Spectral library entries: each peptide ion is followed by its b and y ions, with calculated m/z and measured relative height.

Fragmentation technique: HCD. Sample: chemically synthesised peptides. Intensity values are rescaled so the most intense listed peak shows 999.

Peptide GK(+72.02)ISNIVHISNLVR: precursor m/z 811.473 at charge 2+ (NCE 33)
175.119 187 y1
258.145 954 b2
274.187 60 y2
371.229 234 b3
387.271 30 y3
419.748 109 y7^2+
458.261 61 b4
469.283 42 y8^2+
501.314 53 y4
525.825 29 y9^2+
572.304 80 b5
582.846 42 y10^2+
588.346 461 y5
626.362 171 y11^2+
682.904 116 y12^2+
685.388 131 b6
701.430 382 y6
784.456 40 b7
838.489 999 y7
921.515 118 b8
937.558 921 y8
1034.599 75 b9
1050.642 250 y9
1164.685 285 y10
1235.674 45 b11
1251.717 788 y11
1348.758 42 b12
1364.801 280 y12
1447.827 26 b13

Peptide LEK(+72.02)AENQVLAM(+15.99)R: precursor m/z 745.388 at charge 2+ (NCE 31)
175.119 610 y1
243.134 367 b2
322.154 196 y2
367.205 5 y6^2+
393.191 817 y3
424.226 21 y7^2+
443.250 999 b3
506.276 556 y4
514.287 263 b4
605.344 239 y5
624.324 181 y10^2+
643.330 154 b5
658.332 89 b11^2+
733.403 225 y6
757.373 17 b6
847.445 443 y7
885.431 97 b7
976.488 546 y8
1047.525 885 y9
1097.584 7 b9
1247.641 251 y10
1315.656 2 b11
1376.684 7 y11

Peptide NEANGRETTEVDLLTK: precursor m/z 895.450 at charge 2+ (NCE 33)
147.113 496 y1
244.093 276 b2
248.160 999 y2
361.245 194 y3
474.329 414 y4
589.356 112 y5
681.367 435 y12^2+
688.424 66 y6

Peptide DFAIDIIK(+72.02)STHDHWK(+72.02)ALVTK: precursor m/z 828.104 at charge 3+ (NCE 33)
147.113 73 y1
248.160 223 y2
263.103 999 b2
334.140 752 b3
347.229 127 y3
447.224 67 b4
459.276 5 y7^2+
460.313 85 y4
527.806 8 y8^2+
531.350 94 y5
562.251 106 b5
653.849 25 y10^2+
675.335 105 b6
704.373 38 y11^2+
731.466 67 y6
747.889 143 y12^2+
788.419 31 b7
847.947 244 y13^2+
876.423 9 b14^2+
904.489 235 y14^2+
917.545 68 y7
961.031 122 y15^2+
988.535 8 b8
1012.000 8 b16^2+
1018.544 410 y16^2+
1054.604 95 y8
1075.086 161 y17^2+
1075.567 247 b9
1110.605 128 y18^2+
1169.631 65 y9
1306.690 61 y10
1407.738 38 y11
1428.701 12 b12
1494.770 93 y12
1694.886 34 y13
1807.970 9 y14

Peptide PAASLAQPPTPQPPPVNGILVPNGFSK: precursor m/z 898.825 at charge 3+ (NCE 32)
147.113 561 y1
169.097 79 b2
234.145 97 y2
240.134 188 b3
327.166 94 b4
381.213 18 y3
438.235 40 y4
440.250 107 b5
511.287 87 b6
552.278 84 y5
573.319 12 y11^2+
639.346 605 b7
649.330 782 y6
671.380 831 y13^2+
719.906 213 y14^2+
736.399 123 b8
748.399 308 y7
768.433 999 y15^2+
861.483 183 y8
934.499 157 b10
974.567 28 y9
1028.565 95 y20^2+
1145.631 81 y11
1159.611 156 b12
1341.753 66 y13
1438.805 288 y14
1535.858 88 y15
1760.969 17 y17